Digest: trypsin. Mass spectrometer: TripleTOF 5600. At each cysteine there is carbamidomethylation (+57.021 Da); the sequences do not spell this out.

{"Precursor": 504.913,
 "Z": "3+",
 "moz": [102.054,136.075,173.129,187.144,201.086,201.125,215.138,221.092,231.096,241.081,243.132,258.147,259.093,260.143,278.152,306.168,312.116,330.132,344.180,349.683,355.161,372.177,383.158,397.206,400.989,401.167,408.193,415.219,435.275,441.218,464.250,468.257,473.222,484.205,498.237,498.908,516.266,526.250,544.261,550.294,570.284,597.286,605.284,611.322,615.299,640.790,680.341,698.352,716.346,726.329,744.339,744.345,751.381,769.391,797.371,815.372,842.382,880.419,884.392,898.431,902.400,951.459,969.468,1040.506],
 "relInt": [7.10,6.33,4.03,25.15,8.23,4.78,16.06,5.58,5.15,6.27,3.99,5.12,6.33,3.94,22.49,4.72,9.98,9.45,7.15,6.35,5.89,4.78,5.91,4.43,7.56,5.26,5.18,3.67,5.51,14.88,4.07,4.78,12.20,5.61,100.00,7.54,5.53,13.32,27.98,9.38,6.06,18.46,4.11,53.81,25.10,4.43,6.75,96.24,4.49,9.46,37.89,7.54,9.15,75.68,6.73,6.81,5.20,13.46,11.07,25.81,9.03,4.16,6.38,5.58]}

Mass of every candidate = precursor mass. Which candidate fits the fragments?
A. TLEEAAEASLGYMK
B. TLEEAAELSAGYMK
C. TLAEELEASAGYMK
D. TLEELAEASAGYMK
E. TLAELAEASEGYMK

TLEEAAEASLGYMK, option A.

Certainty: 0.99
Matched peaks:
278.152  y2
441.218  y3
498.237  y4
611.322  y5
306.168  y5²⁺
698.352  y6
349.683  y6²⁺
769.391  y7
898.431  y8
969.468  y9
1040.506  y10
215.138  b2
344.180  b3
473.222  b4
544.261  b5
615.299  b6
744.339  b7
815.372  b8
902.400  b9
260.143  y2-H2O
680.341  y6-H2O
751.381  y7-H2O
880.419  y8-H2O
951.459  y9-H2O
640.790  y12-H2O²⁺
526.250  b5-H2O
597.286  b6-H2O
726.329  b7-H2O
797.371  b8-H2O
884.392  b9-H2O
187.144  a2
516.266  a5
716.346  a7
498.908  precursor-H2O³⁺
201.086  internal-EA
221.092  internal-GY
231.096  internal-EE-CO
241.081  internal-EE-H2O
243.132  internal-LE
259.093  internal-EE
372.177  internal-LEE
401.167  internal-EEAA
102.054  imm(E)
136.075  imm(Y)